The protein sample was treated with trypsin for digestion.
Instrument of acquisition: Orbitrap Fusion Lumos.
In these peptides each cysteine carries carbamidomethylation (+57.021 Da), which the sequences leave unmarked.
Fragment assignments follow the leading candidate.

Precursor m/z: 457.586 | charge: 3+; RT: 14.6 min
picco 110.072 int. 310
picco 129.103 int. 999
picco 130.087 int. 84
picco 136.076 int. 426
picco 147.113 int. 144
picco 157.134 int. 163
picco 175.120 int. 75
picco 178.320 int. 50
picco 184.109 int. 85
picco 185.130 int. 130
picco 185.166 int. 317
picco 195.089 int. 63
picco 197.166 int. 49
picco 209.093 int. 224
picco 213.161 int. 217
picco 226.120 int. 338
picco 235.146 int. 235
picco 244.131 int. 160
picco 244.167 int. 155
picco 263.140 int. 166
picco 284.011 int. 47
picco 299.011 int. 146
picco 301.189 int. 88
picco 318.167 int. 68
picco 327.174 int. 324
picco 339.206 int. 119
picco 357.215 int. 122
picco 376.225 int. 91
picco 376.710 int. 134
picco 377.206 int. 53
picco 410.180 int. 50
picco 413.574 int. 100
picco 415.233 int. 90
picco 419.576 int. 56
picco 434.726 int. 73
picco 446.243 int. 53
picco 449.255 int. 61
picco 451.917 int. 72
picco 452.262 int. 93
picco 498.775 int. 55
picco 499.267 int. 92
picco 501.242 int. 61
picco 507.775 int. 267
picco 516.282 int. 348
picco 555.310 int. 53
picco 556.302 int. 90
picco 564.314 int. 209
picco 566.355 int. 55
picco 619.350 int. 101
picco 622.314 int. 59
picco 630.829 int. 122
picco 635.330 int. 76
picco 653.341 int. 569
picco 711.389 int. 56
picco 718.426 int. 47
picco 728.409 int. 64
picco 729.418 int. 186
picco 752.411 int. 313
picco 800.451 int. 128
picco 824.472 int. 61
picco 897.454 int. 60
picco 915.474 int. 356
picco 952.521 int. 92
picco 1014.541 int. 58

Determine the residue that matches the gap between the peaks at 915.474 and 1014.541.
Gap of 99.067 observed, consistent with residue mass 99.068 for valine (V).

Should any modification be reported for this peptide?
The answer is no.

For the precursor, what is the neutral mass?
Evaluating 3 × (m/z − 1.00728) gives 1369.736 Da.

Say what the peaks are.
[(129.10, "y1-H2O"), (653.34, "y6"), (136.08, "imm. Y"), (915.47, "y8"), (516.28, "y5"), (226.12, "b2-H2O"), (327.17, "y6²⁺"), (185.17, "internal-LV-CO"), (752.41, "y7"), (110.07, "imm. H"), (507.78, "y9²⁺"), (235.15, "internal-VY-CO"), (213.16, "internal-LV"), (564.31, "y10²⁺"), (263.14, "internal-VY"), (244.13, "b2"), (244.17, "y2"), (147.11, "y1"), (376.71, "y7²⁺"), (357.22, "b3"), (339.21, "b3-H2O"), (619.35, "b5"), (499.27, "y9-NH3²⁺"), (376.23, "internal-LVY"), (415.23, "y4"), (301.19, "y3"), (130.09, "y1-NH3"), (635.33, "y6-H2O"), (451.92, "parent-NH3³⁺"), (318.17, "y6-H2O²⁺"), (1014.54, "y9"), (498.78, "y9-H2O²⁺"), (555.31, "y10-H2O²⁺"), (410.18, "internal-HTNG")]

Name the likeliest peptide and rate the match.
1) DKLVYVHTNGPK: 0.99

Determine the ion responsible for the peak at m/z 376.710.
m/z: 376.710 | Ion: y7²⁺ | Description: the last 7 residues (VHTNGPK), charge 2+

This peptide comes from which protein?
ATP-dependent RNA helicase DHX30 (DHX30, Q7L2E3), residues 72 to 83.

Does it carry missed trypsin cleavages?
Missed sites: 1, after K2.

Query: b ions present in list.
b2, b3 and b5.